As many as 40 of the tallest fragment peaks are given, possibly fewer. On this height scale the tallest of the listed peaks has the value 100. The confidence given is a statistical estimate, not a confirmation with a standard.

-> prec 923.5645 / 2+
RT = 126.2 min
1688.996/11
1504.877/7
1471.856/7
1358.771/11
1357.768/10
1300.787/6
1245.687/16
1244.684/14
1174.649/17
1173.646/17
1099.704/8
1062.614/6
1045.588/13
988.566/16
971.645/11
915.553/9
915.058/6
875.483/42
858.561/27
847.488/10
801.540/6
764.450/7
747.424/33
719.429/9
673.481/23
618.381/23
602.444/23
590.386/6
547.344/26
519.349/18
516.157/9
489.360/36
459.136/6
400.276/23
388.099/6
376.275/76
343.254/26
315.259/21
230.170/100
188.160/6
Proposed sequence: (tmt)-LGFAEQLGQALIK(tmt)
Confidence: secure
Modified residues: a TMT 6/10/11-plex tag on the N-terminus and a TMT 6/10/11-plex tag on K13
Calculated monoisotopic mass: 1845.1130 Da
Precursor error: +0.8 ppm
Matched intensity: 91%
Protein match: CAAX prenyl protease (ste24a, Q7K172)
Protein positions: 397-409
Neutral mass: 1845.114 Da
Fragment annotation: 230.170 cleaved tag | 315.259 a1+ | 343.254 b1+ | 376.275 y1+ | 400.276 b2+ | 489.360 y2+ | 519.349 a3+ | 547.344 b3+ | 590.386 a4+ | 602.444 y3+ | 618.381 b4+ | 673.481 y4+ | 719.429 a5+ | 747.424 b5+ | 801.540 y5+ | 847.488 a6+ | 858.561 y6+ | 875.483 b6+ | 915.058 prec-NH3++ | 915.553 prec-NH3++ 13C | 971.645 y7+ | 988.566 b7+ | 1045.588 b8+ | 1099.704 y8+ | 1173.646 b9+ | 1174.649 b9+ 13C | 1244.684 b10+ | 1245.687 b10+ 13C | 1357.768 b11+ | 1358.771 b11+ 13C

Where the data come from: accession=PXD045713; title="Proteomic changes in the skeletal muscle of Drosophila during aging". Sampled organism(s): Drosophila melanogaster. The sample: run type: fraction series; strain: w1118; material: thorax (skeletal muscle), male; mixed conditions: age 1 week and 8 weeks; fraction: 15. Digestion of the proteins employed trypsin. Instrument: Orbitrap Fusion; fragmentation: HCD.